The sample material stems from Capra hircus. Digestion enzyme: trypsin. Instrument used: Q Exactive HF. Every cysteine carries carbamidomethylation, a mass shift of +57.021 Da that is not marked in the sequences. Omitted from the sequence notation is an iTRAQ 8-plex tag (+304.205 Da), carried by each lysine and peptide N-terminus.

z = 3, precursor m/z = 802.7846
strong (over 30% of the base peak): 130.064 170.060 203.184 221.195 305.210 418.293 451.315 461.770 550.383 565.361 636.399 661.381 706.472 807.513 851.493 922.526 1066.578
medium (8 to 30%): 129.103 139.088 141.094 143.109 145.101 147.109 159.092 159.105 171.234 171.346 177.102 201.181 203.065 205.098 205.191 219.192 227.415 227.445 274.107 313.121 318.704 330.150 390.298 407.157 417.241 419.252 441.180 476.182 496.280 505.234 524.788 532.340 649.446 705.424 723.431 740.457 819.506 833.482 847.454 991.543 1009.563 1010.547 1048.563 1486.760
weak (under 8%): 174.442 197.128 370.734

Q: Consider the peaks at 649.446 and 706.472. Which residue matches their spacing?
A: The two peaks differ by 57.026; this matches glycine (G), residue mass 57.021.

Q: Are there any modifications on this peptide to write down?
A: No modification to report.

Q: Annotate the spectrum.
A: 177.102 -> internal GF-CO, 203.065 -> internal SD, 205.098 -> internal GF, 305.210 -> tag ion, 390.298 -> a_1, 418.293 -> b_1, 451.315 -> y_1, 550.383 -> y_2, 565.361 -> b_2, 636.399 -> b_3, 649.446 -> y_3, 705.424 -> b_4-H2O, 706.472 -> y_4, 723.431 -> b_4, 807.513 -> y_5, 833.482 -> b_5-H2O, 851.493 -> b_5, 922.526 -> b_6, 991.543 -> b_7-H2O, 1009.563 -> b_7, 1048.563 -> b_8-H2O, 1066.578 -> b_8

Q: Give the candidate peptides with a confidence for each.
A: {"IFASQASGFSDALTGVVK": 0.99}

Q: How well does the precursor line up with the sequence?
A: m/z (calc) = 802.7878; error = -4.0 ppm.

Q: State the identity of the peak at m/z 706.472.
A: m/z 706.472: y_4, the last 4 residues (GVVK), charge 1+.

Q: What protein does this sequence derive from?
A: Collagen alpha-1(XIV) chain (COL14A1, A0A452FPV4), residues 900 to 917; it is shared, with other genes numbering 7.

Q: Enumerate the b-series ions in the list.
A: b1, b2, b3, b4, b5, b6, b7 and b8.